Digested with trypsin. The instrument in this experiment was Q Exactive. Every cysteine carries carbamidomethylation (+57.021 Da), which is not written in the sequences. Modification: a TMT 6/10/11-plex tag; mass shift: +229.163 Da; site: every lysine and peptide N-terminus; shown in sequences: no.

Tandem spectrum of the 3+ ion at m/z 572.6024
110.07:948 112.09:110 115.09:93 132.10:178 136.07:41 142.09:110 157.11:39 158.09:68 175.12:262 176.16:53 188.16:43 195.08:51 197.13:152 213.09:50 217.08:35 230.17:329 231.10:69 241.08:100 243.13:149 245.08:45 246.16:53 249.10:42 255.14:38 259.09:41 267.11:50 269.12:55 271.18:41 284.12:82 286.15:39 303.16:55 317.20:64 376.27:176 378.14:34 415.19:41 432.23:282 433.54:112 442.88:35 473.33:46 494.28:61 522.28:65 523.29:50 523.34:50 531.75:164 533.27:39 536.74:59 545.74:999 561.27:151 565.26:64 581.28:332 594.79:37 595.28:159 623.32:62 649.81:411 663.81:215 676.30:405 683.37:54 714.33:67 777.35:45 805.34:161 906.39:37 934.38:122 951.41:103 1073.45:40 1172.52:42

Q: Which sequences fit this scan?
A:
- SDEDEERVHEEL | secure, 99%

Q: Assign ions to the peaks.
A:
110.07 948 immonium H
112.09 110 immonium R-NH3
115.09 93 unknown
132.10 178 y1
136.07 41 unknown
142.09 110 unknown
157.11 39 unknown
158.09 68 unknown
175.12 262 unknown
176.16 53 unknown
188.16 43 unknown
195.08 51 unknown
197.13 152 unknown
213.09 50 unknown
217.08 35 int DE-CO
230.17 329 tag ion
231.10 69 int EE-CO
241.08 100 int EE-H2O
243.13 149 y2-H2O
245.08 45 int DE
246.16 53 unknown
249.10 42 int HE-H2O
255.14 38 unknown
259.09 41 int EE
267.11 50 int HE
269.12 55 unknown
271.18 41 unknown
284.12 82 unknown
286.15 39 int ER
303.16 55 unknown
317.20 64 b1
376.27 176 unknown
378.14 34 unknown
415.19 41 int EER
432.23 282 b2
433.54 112 unknown
442.88 35 unknown
473.33 46 unknown
494.28 61 unknown
522.28 65 int ERVH
523.29 50 unknown
523.34 50 unknown
531.75 164 unknown
533.27 39 a3
536.74 59 b7-H2O++
545.74 999 b7++
561.27 151 b3
565.26 64 unknown
581.28 332 unknown
594.79 37 unknown
595.28 159 b8++
623.32 62 unknown
649.81 411 unknown
663.81 215 b9++
676.30 405 b4
683.37 54 unknown
714.33 67 unknown
777.35 45 a5
805.34 161 b5
906.39 37 a6
934.38 122 b6
951.41 103 unknown
1073.45 40 b7-NH3
1172.52 42 b8-NH3

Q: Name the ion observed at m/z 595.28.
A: m/z 595.28 is identified as b8++, representing the first 8 residues (SDEDEERV), charge 2+.

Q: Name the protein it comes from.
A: Peptidyl-prolyl cis-trans isomerase FKBP10 (FKBP10, Q96AY3), residues 571 to 582.

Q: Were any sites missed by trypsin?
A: Uncut after R7; total 1.

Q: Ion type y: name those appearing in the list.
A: y1.